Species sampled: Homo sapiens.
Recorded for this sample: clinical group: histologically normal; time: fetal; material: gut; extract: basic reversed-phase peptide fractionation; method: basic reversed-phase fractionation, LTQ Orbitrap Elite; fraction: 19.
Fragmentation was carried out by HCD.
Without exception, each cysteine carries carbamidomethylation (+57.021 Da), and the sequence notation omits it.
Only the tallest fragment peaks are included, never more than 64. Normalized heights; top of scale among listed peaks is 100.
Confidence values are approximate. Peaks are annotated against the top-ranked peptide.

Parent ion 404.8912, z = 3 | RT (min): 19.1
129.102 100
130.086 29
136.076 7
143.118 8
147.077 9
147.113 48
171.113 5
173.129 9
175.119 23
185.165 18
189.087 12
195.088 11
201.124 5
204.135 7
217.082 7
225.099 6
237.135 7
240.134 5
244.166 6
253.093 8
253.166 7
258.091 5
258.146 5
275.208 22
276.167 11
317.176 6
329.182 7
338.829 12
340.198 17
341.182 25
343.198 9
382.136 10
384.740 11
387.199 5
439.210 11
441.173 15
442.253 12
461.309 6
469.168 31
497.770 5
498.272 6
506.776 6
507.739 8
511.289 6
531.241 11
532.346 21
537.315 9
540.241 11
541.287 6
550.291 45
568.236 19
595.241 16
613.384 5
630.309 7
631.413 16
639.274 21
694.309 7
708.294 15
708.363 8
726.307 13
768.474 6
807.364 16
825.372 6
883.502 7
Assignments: {"129.102": "y(1)-H2O", "130.086": "y(1)-NH3", "147.113": "y(1)", "173.129": "a(2)", "201.124": "b(2)", "240.134": "int VAS-H2O", "258.146": "int VAS", "275.208": "y(2)", "382.136": "int EDH", "384.740": "y(7) 2+", "442.253": "y(8) 2+", "461.309": "y(4)", "469.168": "int SEDH", "497.770": "y(9)-H2O 2+", "498.272": "y(9)-H2O 2+ isotope", "506.776": "y(9) 2+", "532.346": "y(5)", "541.287": "y(10)-H2O 2+", "550.291": "y(10) 2+", "631.413": "y(6)", "768.474": "y(7)", "883.502": "y(8)"}
Putative peptide: ISEDHVASVKK, very high
Chemical formula: C52H89N15O18 | Precursor error: +0.6 ppm | Intensity explained: 48% | Bond coverage: 9 of 10 | Protein match: Echinoderm microtubule-associated protein-like 4 (EML4, Q9HC35) | Protein positions: 54-64 | Organism: Homo sapiens